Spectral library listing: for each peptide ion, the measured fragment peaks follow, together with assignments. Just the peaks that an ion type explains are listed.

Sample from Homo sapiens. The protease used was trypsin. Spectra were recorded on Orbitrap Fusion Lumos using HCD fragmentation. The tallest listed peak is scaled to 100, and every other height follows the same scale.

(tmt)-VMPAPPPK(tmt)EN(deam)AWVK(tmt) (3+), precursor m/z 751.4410
1) 230.1701; 100 [intact tag]
2) 301.2449; 17 [a1]
3) 329.2396; 34 [b1]
4) 376.2759; 31 [y1]
5) 460.2800; 30 [b2]
6) 628.3689; 23 [b4]
7) 715.9264; 8 [y8^2+]
8) 732.4614; 28 [y4]
9) 760.9366; 25 [b10^2+]
10) 764.4522; 17 [y9^2+]
11) 796.4521; 7 [b11^2+]
12) 812.9786; 47 [y10^2+]
13) 897.0245; 11 [y12^2+]
Confidence: 0.95

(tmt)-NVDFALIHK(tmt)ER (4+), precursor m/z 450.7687
1) 110.0713; 53 [immonium H]
2) 120.0809; 46 [immonium F]
3) 175.1190; 13 [y1]
4) 230.1705; 100 [intact tag]
5) 266.8315; 9 [y4^3+]
6) 344.2138; 31 [b1]
7) 391.2302; 7 [y4-17^2+]
8) 399.7435; 28 [y4^2+]
9) 415.2877; 10 [a2]
10) 443.2819; 28 [b2]
11) 456.2852; 35 [y5^2+]
12) 512.8267; 44 [y6^2+]
13) 548.3463; 35 [y7^2+]
14) 558.3085; 82 [b3]
15) 621.8792; 14 [y8^2+]
16) 705.3759; 20 [b4]
17) 776.4113; 14 [b5]
Confidence: 0.99

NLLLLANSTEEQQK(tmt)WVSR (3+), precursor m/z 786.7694
1) 175.1185; 43 [y1]
2) 199.1800; 15 [internal LL-28]
3) 200.1390; 74 [a2]
4) 227.1752; 15 [internal LL]
5) 228.1342; 33 [b2]
6) 230.1703; 33 [intact tag]
7) 341.2187; 56 [b3]
8) 645.3541; 10 [y8^2+]
9) 803.9233; 27 [y11^2+]
10) 860.9424; 54 [y12^2+]
11) 887.9561; 13 [y13-17^2+]
12) 896.4633; 100 [y13^2+]
13) 944.4863; 15 [y14-17^2+]
14) 953.0027; 78 [y14^2+]
15) 1001.0383; 10 [y15-17^2+]
16) 1009.5446; 60 [y15^2+]
17) 1066.0858; 26 [y16^2+]
18) 1160.6772; 10 [y7]
Confidence: 0.99

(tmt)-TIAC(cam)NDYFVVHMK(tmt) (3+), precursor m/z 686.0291
1) 110.0708; 27 [immonium H]
2) 120.0802; 30 [immonium F]
3) 136.0752; 45 [immonium Y]
4) 230.1696; 41 [intact tag]
5) 237.1345; 5 [internal VH]
6) 322.6913; 37 [y3^2+]
7) 331.2184; 6 [b1]
8) 372.2268; 5 [y4^2+]
9) 376.2760; 51 [y1]
10) 390.1074; 5 [internal C(cam)ND]
11) 444.3015; 18 [b2]
12) 507.3166; 71 [y2]
13) 515.3393; 26 [b3]
14) 644.3752; 63 [y3]
15) 675.3696; 17 [b4]
16) 743.4445; 36 [y4]
17) 789.4101; 6 [b5]
18) 842.5121; 16 [y5]
19) 904.4393; 100 [b6]
20) 1067.5017; 49 [b7]
21) 1186.5741; 7 [a8]
22) 1214.5734; 27 [b8]
23) 1313.6392; 12 [b9]
24) 1412.7012; 6 [b10]
Confidence: 0.99

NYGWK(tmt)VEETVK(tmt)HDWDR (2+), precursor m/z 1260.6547
1) 175.1182; 85 [y1]
2) 230.1694; 51 [intact tag]
3) 278.1142; 9 [b2]
4) 476.2250; 82 [y3]
5) 591.2545; 16 [y4]
6) 728.3071; 16 [y5]
7) 878.4708; 28 [b5]
8) 977.5410; 16 [b6]
9) 1085.5571; 12 [y6]
10) 1173.5907; 11 [b15^2+]
11) 1251.6335; 15 [parent-18^2+]
12) 1252.1487; 47 [parent-17^2+]
13) 1252.6403; 100 [parent-17^2+ iso1]
14) 1285.6825; 14 [y8]
15) 1543.7762; 13 [y10]
Confidence: 0.99